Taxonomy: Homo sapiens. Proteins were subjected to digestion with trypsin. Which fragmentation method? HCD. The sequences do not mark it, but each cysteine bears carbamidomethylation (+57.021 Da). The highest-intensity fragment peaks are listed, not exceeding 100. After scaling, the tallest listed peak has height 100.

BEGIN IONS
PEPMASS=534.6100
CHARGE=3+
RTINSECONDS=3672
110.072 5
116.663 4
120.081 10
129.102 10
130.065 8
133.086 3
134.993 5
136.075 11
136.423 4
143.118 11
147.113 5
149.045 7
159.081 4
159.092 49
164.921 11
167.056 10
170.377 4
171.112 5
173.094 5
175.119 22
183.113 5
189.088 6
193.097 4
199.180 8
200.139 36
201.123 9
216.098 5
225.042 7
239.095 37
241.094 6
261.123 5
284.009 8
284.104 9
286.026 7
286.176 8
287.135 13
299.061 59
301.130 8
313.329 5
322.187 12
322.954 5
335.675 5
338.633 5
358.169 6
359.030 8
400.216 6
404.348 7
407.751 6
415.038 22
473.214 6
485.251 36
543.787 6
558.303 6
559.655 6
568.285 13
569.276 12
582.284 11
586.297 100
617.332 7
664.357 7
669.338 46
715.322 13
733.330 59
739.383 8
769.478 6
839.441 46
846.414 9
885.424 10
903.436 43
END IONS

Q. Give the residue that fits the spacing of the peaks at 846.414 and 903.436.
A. gap=57.022; residue=glycine (G); residue mass=57.021

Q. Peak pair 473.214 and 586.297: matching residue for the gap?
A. The separation is 113.083, consistent with leucine or isoleucine (L/I) at residue mass 113.084.

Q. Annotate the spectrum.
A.
y1 +R: 175.119
y2 +F: 322.187
y3 +Y: 485.251
y5 +M[Oxidation]T: 733.330
y6 +L: 846.414
y7 +G: 903.436
b2 +WN: 301.130
b4 +TA: 473.214
b5 +L: 586.297
y5-CH4SO: 669.338
y5-H2O: 715.322
y5-H2O(2+): 358.169
y7-CH4SO: 839.441
y7-H2O: 885.424
b2-NH3: 284.104
b5-H2O: 568.285
b5-NH3: 569.276
b7-NH3: 739.383
a5: 558.303
int IG-CO: 143.118
int IG: 171.112
int TA: 173.094
int NT: 216.098
int TAL: 286.176
int NTA: 287.135
int NTAL: 400.216
immonium F: 120.081
immonium Y: 136.075
immonium W: 159.092

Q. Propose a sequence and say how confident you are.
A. WNTALIGLM[Oxidation]TYFR, 99%

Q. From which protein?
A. Pre-mRNA-processing-splicing factor 8 (PRPF8, Q6P2Q9), residues 1263 to 1275.

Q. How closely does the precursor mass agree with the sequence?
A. Computed m/z 534.6097, giving +0.6 ppm error.

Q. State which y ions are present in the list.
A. y1, y2, y3, y5, y6 and y7.

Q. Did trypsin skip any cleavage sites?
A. None were missed.